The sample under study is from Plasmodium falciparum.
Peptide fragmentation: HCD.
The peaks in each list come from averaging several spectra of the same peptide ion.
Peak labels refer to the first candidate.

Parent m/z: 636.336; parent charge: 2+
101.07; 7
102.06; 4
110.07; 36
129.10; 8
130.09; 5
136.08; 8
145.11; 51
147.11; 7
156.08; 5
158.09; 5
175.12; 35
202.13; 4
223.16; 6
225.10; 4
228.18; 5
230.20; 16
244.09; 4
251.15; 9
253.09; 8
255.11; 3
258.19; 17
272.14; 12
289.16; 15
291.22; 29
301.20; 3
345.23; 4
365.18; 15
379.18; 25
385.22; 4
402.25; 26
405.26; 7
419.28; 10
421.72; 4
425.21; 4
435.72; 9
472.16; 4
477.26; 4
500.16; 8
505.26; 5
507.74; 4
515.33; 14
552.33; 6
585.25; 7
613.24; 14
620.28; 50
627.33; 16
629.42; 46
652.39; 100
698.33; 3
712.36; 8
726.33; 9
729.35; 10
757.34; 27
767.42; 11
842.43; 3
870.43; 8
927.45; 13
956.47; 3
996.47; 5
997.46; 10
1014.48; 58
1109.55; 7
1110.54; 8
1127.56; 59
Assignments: [(110.07, "immonium H"), (145.11, "whole tag"), (158.09, "y1-17"), (175.12, "y1"), (223.16, "internal HI-28"), (225.10, "internal DH-28"), (230.20, "a1"), (251.15, "internal HI"), (253.09, "internal DH"), (258.19, "b1"), (272.14, "y2-17"), (289.16, "y2"), (345.23, "b2"), (379.18, "b5^2"), (385.22, "y3-17"), (402.25, "y3"), (435.72, "b6^2"), (477.26, "a3"), (500.16, "internal SC[Carbamidomethyl]DH"), (505.26, "b3"), (507.74, "y8^2"), (515.33, "y4"), (620.28, "b4"), (627.33, "precursor-18^2"), (652.39, "y5"), (729.35, "a5"), (757.34, "b5"), (767.42, "y6"), (842.43, "a6"), (870.43, "b6"), (927.45, "y7"), (996.47, "y8-18"), (997.46, "y8-17"), (1014.48, "y8")]
Suggested sequence: [iTRAQ4plex]-LSC[Carbamidomethyl]DHIINR (0.99)
PTMs: an iTRAQ 4-plex tag on the N-terminus and carbamidomethylation on C3
Formula: C50[13C]3H90N17[15N]O16S
Matched intensity: 67%
Protein's organism: Plasmodium falciparum
Order not fixed by the main ion series: none